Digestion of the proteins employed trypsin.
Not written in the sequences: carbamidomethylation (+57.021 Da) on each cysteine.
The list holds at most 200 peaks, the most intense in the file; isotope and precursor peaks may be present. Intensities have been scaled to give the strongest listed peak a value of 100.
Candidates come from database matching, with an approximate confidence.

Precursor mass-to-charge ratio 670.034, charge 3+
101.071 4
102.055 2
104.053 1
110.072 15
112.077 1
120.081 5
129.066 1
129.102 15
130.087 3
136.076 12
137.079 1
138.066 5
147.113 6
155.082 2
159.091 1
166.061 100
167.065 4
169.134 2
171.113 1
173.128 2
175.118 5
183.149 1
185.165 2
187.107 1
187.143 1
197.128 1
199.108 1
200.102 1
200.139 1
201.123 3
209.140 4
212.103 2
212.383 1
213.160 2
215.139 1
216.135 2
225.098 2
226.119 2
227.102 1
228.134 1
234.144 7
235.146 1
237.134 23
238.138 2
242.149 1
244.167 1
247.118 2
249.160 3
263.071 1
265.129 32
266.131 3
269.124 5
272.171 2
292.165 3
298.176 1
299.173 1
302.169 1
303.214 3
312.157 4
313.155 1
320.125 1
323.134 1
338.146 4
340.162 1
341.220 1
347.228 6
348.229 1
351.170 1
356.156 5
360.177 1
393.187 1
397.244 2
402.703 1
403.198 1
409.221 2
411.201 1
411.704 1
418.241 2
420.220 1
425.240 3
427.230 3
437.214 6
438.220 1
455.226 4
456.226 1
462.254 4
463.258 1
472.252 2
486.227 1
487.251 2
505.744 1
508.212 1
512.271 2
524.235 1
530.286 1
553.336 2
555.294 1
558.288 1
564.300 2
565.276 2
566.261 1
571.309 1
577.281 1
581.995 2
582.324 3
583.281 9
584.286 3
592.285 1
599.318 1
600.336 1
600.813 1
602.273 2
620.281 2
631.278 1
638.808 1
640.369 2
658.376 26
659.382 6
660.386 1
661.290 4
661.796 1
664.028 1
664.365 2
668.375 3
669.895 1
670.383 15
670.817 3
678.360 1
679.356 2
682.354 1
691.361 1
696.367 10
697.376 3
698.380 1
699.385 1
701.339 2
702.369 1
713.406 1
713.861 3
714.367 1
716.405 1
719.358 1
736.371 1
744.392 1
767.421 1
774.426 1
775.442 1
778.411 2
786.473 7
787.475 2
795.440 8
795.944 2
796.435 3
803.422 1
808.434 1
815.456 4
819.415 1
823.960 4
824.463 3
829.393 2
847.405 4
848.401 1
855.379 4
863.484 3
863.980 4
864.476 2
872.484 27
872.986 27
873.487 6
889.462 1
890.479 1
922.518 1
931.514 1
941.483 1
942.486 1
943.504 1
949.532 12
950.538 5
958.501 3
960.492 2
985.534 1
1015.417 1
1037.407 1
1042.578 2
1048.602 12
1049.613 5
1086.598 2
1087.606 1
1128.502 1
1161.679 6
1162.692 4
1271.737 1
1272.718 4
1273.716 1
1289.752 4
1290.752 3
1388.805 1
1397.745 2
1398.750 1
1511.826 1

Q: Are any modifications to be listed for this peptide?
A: Yes, it is modified: formylation on the N-terminus.

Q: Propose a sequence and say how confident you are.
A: (+27.99)-HVPGGGSVQIVYKPVDLSK
How sure: 0.90

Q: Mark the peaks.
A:
- 101.071: imm. Q
- 110.072: imm. H
- 129.102: y1-H2O
- 130.087: y1-NH3
- 136.076: imm. Y
- 137.079: imm. Y M+1
- 138.066: a1
- 147.113: y1
- 155.082: internal PG
- 166.061: b1
- 167.065: b1 M+1
- 169.134: internal VP-CO
- 173.128: internal LS-CO
- 185.165: internal IV-CO
- 187.107: internal SV
- 197.128: internal VP
- 200.139: internal VQ-CO
- 201.123: internal LS
- 212.103: internal PGG
- 213.160: internal IV
- 216.135: y2-H2O
- 228.134: internal VQ
- 234.144: y2
- 235.146: y2 M+1
- 237.134: a2
- 238.138: a2 M+1
- 242.149: internal QI
- 247.118: b2-H2O
- 265.129: b2
- 266.131: b2 M+1
- 269.124: internal PGGG
- 292.165: internal YK
- 312.157: internal PVD
- 341.220: internal VQI
- 347.228: y3
- 348.229: y3 M+1
- 351.170: b8-H2O++
- 356.156: internal PGGGS
- 360.177: b8++
- 425.240: internal PVDL
- 455.226: internal PGGGSV
- 456.226: internal PGGGSV M+1
- 462.254: y4
- 463.258: y4 M+1
- 512.271: internal PVDLS
- 530.286: b11++
- 581.995: y17+++
- 582.324: y17+++ M+1
- 592.285: a7
- 602.273: b7-H2O
- 620.281: b7
- 640.369: y6-H2O
- 658.376: y6
- 659.382: y6 M+1
- 660.386: y6 M+2
- 664.028: precursor-H2O+++
- 664.365: precursor-NH3+++
- 701.339: b8-H2O
- 786.473: y7
- 787.475: y7 M+1
- 795.440: y15++
- 795.944: y15++ M+1
- 819.415: a9
- 823.960: y16++
- 824.463: y16++ M+1
- 829.393: b9-H2O
- 847.405: b9
- 848.401: b9 M+1
- 863.484: y17-H2O++
- 863.980: y17-NH3++
- 864.476: y17-NH3++ M+1
- 872.484: y17++
- 872.986: y17++ M+1
- 873.487: y17++ M+2
- 931.514: y8-H2O
- 942.486: b10-H2O
- 949.532: y8
- 950.538: y8 M+1
- 960.492: b10
- 1048.602: y9
- 1049.613: y9 M+1
- 1161.679: y10
- 1162.692: y10 M+1
- 1271.737: y11-H2O
- 1272.718: y11-NH3
- 1273.716: y11-NH3 M+1
- 1289.752: y11
- 1290.752: y11 M+1
- 1388.805: y12